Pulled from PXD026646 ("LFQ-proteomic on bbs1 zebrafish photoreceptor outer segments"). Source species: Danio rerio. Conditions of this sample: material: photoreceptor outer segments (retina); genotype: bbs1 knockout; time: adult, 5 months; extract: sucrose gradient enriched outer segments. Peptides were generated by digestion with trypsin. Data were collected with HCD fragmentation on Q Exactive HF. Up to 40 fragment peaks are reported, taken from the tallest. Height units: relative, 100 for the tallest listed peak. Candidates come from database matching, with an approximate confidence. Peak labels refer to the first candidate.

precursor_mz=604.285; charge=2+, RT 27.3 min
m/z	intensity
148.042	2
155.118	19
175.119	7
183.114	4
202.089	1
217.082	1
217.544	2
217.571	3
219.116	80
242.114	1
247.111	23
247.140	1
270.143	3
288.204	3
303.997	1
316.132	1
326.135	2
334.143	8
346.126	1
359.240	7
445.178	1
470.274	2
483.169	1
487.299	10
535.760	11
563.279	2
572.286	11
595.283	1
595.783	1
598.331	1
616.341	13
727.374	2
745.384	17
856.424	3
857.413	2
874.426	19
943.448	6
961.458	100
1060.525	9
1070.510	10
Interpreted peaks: y1 (175.12), b2-CH4SO (183.11), internal SE (217.08), a2 (219.12), b2 (247.11), b3-CH4SO (270.14), y2 (288.20), b3-H2O (316.13), b3 (334.14), internal SEE (346.13), y3 (359.24), b4-H2O (445.18), y4-NH3 (470.27), y4 (487.30), parent-CH4SO^2 (572.29), parent-H2O^2 (595.28), parent-H2O^2 isotope (595.78), y5-H2O (598.33), y5 (616.34), y6-H2O (727.37), y6 (745.38), y7 (874.43), y8-H2O (943.45), y8 (961.46), y9 (1060.53)
Likeliest peptide: M(ox)VSEEEQALR
Estimated confidence: almost certain, 99%
Other possibilities: none
PTMs: oxidation on M1
Formula: C48H82N14O20S
Cleavages seen: 9 of 9
Precursor neutral mass: 1206.555 Da